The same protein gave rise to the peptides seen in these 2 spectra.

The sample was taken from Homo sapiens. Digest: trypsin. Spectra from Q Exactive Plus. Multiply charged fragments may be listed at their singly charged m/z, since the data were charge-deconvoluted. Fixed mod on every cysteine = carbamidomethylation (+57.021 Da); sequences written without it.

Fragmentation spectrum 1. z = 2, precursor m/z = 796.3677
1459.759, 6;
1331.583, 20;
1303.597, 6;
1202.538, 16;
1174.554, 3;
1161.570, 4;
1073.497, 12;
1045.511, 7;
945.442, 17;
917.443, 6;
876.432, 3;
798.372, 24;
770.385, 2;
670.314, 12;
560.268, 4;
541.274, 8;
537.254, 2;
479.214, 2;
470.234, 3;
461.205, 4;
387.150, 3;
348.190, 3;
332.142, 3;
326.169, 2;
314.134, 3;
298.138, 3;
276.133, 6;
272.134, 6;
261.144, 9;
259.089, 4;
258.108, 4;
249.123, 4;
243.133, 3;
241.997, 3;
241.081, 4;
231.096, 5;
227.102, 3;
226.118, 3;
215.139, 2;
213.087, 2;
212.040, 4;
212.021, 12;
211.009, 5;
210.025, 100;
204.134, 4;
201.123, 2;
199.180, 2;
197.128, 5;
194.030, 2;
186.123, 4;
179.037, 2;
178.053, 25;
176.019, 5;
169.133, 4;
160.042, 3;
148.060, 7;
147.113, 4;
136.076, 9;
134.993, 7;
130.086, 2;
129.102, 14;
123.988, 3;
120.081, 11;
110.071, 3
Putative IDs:
#1 RDPTAEQFQEELE: near certain
Assignments: 798.372 -> b7; 1331.583 -> b11; 945.442 -> b8; 1202.538 -> b10; 670.314 -> b6; 1073.497 -> b9; 120.081 -> imm. F; 261.144 -> y2; 541.274 -> b5; 148.060 -> y1; 272.134 -> b2; 917.443 -> a8; 1303.597 -> a11; 243.133 -> y2-H2O; 314.134 -> int DPT; 470.234 -> b4; 387.150 -> int QEE; 537.254 -> b9++

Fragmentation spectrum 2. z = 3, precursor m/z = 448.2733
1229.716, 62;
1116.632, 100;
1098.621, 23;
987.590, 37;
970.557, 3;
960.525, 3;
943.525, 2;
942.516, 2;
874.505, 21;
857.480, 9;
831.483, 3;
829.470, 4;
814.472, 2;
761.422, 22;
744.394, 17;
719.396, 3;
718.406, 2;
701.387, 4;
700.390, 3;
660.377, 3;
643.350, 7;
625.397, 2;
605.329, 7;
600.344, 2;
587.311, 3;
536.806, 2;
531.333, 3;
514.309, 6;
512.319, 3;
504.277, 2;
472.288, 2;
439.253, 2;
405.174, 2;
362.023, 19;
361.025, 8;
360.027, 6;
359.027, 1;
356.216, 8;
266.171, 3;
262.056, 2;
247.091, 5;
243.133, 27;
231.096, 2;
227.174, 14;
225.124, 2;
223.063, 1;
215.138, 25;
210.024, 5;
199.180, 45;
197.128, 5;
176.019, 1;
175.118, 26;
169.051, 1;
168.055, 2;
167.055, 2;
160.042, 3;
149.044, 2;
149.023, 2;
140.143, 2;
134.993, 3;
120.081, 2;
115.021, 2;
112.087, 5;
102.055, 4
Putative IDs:
#1 ILELLTEVTRR: near certain
Assignments: 1116.632 -> y9; 1229.716 -> y10; 199.180 -> a2; 987.590 -> y8; 243.133 -> int LE; 175.118 -> y1; 215.138 -> int LT; 1098.621 -> y9-H2O; 761.422 -> y6; 874.505 -> y7; 744.394 -> y6-NH3; 227.174 -> b2; 857.480 -> y7-NH3; 356.216 -> b3; 643.350 -> y5-NH3; 514.309 -> y4-NH3; 112.087 -> imm. R-NH3; 197.128 -> int LT-H2O; 102.055 -> imm. E; 660.377 -> y5; 531.333 -> y4; 266.171 -> y4++; 970.557 -> y8-NH3; 231.096 -> int TE; 225.124 -> int LE-H2O

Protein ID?
Caspase-14 (CASP14, P31944).

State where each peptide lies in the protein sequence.
RDPTAEQFQEELE (54-66), ILELLTEVTRR (202-212).

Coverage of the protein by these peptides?
Of 242 residues, they cover 24 (10%).